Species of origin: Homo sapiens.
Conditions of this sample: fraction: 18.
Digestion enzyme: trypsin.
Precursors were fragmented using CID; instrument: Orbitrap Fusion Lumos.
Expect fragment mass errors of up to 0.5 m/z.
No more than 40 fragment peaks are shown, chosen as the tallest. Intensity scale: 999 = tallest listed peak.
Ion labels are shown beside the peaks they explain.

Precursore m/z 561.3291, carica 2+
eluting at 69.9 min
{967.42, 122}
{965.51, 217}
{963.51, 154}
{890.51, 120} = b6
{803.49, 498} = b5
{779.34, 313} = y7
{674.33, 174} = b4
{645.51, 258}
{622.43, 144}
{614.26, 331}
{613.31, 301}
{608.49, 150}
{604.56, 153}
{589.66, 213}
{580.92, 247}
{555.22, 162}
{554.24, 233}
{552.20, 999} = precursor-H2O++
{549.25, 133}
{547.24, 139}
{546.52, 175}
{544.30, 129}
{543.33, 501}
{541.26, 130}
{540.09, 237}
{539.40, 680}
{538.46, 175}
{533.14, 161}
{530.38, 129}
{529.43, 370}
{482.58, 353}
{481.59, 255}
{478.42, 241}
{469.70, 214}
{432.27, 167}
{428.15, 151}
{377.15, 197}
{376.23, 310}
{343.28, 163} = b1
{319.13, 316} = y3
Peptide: [TMT6plex]-IFLAESGR
ID confidence: probable, 95%
Modifications: a TMT 6/10/11-plex tag on the N-terminus; Formula: C48[13C]4H85N12[15N]O14; Calculated mass: 1120.6443 Da; Precursor mass error: -0.6 ppm; Share of listed intensity explained: 26%; Bonds covered: 4 of 7; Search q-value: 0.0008; Source protein: Mitoguardin 1 (MIGA1, Q8NAN2); Location: 406-413; Neutral mass: 1120.644 Da; Residues the ladder does not order: F2-A4, G7-R8